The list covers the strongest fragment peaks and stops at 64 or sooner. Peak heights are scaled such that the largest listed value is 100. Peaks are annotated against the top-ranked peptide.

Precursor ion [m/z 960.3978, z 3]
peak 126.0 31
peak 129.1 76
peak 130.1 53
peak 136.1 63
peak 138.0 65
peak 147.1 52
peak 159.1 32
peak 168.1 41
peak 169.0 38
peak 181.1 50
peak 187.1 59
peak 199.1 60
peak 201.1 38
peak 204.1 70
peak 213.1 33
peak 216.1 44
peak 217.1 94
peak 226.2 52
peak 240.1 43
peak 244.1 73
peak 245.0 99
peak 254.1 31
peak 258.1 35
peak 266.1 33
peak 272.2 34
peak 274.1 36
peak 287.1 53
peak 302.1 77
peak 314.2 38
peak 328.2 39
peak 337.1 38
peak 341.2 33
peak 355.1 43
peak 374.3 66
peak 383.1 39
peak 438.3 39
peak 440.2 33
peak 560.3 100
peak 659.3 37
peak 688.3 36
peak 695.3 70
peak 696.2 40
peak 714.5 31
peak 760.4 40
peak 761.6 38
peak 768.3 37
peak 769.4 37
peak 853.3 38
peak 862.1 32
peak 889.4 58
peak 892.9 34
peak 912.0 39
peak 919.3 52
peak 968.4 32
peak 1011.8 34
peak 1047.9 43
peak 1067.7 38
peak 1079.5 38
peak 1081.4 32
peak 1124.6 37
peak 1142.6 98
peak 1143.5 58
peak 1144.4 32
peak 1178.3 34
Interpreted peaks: 147.1: y(1) +K; 245.0: b(2) +DE; 302.1: b(3) +G; 688.3: b(7); 374.3: y(4)-H3PO4; 560.3: y(6)-H3PO4; 760.4: y(8)-H3PO4; 1142.6: y(12)-H3PO4; 217.1: a(2); 274.1: a(3)
Peptide matches: {"DEGEGAEASVGAGDHQEPGVETVGES(+79.97)ASK": 0.45, "DEGEGAEASVGAGDHQEPGVETVGESAS(+79.97)K": 0.40}

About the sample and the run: Species sampled: Mus musculus. The instrument in this experiment was Orbitrap Fusion Lumos. Fragment tolerance: 0.5 m/z.